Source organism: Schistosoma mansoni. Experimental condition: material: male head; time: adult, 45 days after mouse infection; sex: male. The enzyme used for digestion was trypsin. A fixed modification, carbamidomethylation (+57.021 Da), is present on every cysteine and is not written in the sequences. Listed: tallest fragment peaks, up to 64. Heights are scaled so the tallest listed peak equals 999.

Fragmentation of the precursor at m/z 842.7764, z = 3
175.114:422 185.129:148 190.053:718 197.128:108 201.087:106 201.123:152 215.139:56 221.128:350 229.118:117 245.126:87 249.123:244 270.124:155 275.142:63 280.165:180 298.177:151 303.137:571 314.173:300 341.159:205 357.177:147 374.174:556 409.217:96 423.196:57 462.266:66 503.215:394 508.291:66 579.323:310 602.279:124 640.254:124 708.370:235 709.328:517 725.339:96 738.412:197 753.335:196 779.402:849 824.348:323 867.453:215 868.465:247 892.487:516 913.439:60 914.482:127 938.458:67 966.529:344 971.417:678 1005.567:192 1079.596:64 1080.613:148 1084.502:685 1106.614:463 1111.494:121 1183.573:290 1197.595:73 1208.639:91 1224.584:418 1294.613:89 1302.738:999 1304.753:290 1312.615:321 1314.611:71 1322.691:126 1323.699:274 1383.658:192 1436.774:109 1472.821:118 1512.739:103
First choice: WTAICGLDHGIPVTLIAEAVFSR (99%)
Mods: only the fixed ones | Chemical formula: C115H180N30O32S | Theoretical neutral mass: 2525.3101 Da | Error: -1.1 ppm | Intensity explained: 33% | Measured neutral mass: 2525.307 Da
Labelled peaks: [(409.217, "y3"), (508.291, "y4"), (579.323, "y5"), (708.370, "y6"), (779.402, "y7"), (892.487, "y8"), (1005.567, "y9"), (1106.614, "y10"), (1302.738, "y12"), (1472.821, "y14"), (1111.494, "b10"), (1224.584, "b11"), (245.126, "y2-NH3"), (270.124, "b2-H2O"), (341.159, "b3-H2O"), (280.165, "internal PVT-H2O"), (298.177, "internal PVT"), (423.196, "internal GLDH")]